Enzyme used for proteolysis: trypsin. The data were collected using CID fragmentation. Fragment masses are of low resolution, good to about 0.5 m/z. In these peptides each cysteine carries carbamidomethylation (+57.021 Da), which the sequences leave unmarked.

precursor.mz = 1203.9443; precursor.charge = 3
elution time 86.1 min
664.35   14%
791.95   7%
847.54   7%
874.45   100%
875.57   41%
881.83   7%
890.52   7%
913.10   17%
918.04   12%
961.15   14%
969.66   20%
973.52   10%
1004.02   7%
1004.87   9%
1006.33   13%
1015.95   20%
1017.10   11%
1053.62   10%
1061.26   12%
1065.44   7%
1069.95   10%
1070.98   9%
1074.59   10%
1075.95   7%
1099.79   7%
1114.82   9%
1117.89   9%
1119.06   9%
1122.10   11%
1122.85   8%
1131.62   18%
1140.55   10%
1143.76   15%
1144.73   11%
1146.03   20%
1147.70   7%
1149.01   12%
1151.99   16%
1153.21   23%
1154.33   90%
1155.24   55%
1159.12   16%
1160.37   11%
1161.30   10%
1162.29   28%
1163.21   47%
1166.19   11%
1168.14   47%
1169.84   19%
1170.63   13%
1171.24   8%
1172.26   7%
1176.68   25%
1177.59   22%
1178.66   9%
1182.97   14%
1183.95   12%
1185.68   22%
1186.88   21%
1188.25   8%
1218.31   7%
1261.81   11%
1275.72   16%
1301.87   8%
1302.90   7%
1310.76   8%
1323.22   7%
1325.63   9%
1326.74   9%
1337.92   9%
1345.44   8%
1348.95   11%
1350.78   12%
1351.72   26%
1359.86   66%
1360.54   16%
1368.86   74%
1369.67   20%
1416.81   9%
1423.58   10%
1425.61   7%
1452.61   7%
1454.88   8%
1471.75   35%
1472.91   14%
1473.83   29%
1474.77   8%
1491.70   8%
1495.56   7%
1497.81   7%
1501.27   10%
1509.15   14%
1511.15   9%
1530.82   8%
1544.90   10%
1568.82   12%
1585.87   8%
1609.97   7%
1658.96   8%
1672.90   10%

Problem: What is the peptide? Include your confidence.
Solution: GLCTAIATHCPNALVNMISNPVNSTVPIAAEVFK
Certainty: almost certain

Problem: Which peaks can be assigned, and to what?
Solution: y6 (664.35), b16++ (847.54), y8 (874.45), y8 iso1 (875.57), b17++ (913.10), b18++ (969.66), y9 (973.52), b19-H2O++ (1004.02), y19++ (1015.95), y20++ (1065.44), b20++ (1069.95), y10 (1074.59), y21++ (1122.10), b22++ (1168.14), y12 (1275.72), b26-H2O++ (1359.86), b26++ (1368.86), y14 (1471.75), y14 iso1 (1472.91), b28++ (1473.83), y28++ (1497.81), b30++ (1544.90), y15-NH3 (1568.82), y15 (1585.87), b32++ (1658.96), y16 (1672.90)

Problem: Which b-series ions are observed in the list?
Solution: b16, b17, b18, b20, b22, b26, b28, b30 and b32.

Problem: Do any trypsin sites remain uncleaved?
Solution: It has none.

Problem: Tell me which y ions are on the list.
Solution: y6, y8, y9, y10, y12, y14, y15, y16, y19, y20, y21 and y28.